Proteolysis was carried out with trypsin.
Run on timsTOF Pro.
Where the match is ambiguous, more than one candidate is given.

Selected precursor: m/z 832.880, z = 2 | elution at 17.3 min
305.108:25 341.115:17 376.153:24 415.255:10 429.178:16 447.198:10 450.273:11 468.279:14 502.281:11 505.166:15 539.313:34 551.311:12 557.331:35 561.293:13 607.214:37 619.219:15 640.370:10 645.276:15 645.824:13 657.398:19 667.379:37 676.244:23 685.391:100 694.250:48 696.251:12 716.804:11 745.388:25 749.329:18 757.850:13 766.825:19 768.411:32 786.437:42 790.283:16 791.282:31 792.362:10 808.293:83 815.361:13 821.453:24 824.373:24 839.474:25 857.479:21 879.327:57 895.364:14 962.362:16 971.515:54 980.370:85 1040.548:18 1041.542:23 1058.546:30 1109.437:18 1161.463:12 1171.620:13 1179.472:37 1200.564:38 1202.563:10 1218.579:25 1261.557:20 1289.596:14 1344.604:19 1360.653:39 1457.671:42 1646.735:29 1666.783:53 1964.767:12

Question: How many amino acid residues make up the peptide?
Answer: Peptide length = 17 residues.

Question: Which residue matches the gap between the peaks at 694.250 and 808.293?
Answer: The interval measures 114.043 and matches asparagine (N), residue mass 114.043.

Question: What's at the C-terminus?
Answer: That is asparagine (N).

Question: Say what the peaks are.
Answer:
305.11 y(3) +DGN
376.15 y(4) +A
607.21 y(6) +C[Carbamidomethyl]A
694.25 y(7) +S
808.29 y(8) +N
879.33 y(9) +A
980.37 y(10) +T
1179.47 y(12) +AQ
415.26 b(4)
557.33 b(6) +AA
685.39 b(7) +Q
786.44 b(8) +T
857.48 b(9) +A
971.52 b(10) +N
1058.55 b(11) +S
1218.58 b(12) +C[Carbamidomethyl]
1360.65 b(14) +AA
429.18 y(5)-H2O
676.24 y(7)-H2O
790.28 y(8)-H2O
962.36 y(10)-H2O
1161.46 y(12)-H2O
468.28 b(5)-H2O
539.31 b(6)-H2O
667.38 b(7)-H2O
839.47 b(9)-H2O
1040.55 b(11)-H2O
1200.56 b(12)-H2O
1457.67 b(15)-H2O
657.40 a(7)
824.37 p-NH3++

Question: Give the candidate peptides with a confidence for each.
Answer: LTVTAAQTANSC[Carbamidomethyl]AADGN
Conf.: high, 99%

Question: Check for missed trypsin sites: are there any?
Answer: Count: 0.

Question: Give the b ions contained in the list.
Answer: b4, b6, b7, b8, b9, b10, b11, b12 and b14.

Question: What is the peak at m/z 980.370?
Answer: m/z 980.370 represents y(10), namely the last 10 residues (TANSCAADGN), charge 1+.

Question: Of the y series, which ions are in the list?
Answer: y3, y4, y6, y7, y8, y9, y10 and y12.